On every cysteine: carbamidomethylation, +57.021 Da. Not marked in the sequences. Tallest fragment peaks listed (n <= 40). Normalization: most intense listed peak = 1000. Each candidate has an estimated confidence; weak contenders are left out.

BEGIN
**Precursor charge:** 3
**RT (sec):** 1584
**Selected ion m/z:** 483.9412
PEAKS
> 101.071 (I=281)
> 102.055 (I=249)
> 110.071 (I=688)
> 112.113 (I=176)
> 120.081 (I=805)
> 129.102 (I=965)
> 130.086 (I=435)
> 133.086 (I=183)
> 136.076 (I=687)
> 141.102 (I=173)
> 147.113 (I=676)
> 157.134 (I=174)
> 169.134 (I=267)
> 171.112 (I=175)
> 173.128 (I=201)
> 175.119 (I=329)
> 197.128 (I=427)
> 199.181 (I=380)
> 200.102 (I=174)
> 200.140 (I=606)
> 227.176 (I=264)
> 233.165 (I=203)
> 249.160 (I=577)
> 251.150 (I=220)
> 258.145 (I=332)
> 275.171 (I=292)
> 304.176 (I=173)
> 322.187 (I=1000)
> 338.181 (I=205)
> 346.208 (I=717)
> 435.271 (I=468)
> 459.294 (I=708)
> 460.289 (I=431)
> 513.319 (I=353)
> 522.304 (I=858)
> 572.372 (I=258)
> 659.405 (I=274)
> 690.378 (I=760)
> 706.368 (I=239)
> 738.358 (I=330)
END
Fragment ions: y1 +K (147.113), y2 +Q (275.171), y3 +A (346.208), y4 +I (459.294), y5 +L (572.372), y6 +S (659.405), b3 +AIH (322.187), b4 +I (435.271), b5 +S (522.304), y1-H2O (129.102), y1-NH3 (130.086), y2-NH3 (258.145), b3-H2O (304.176), a2 (157.134), internal LI-CO (199.181), internal AQ (200.102), internal LI (227.176), internal IH (251.150), internal HIS (338.181), Imm-Q (101.071), Imm-H (110.071)
Best match: AIHISPGN(+0.98)SLIAQK
How sure: 0.90
Not ruled out: n/a
Modified residues: deamidation on N8
Monoisotopic mass: 1448.7987 Da
From protein: TIGR00266 family protein (HMP0721_0208, E6MDX5)
Organism: Pseudoramibacter alactolyticus
Order not fixed by the main ion series: A1-H3, P6-N8

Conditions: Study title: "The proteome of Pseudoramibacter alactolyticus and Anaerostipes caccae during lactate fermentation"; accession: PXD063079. Organisms in this study: Anaerostipes caccae and Pseudoramibacter alactolyticus. The sample: material: cells; time: mid-exponential phase. Enzyme: trypsin. Which instrument and fragmentation? Q Exactive and HCD.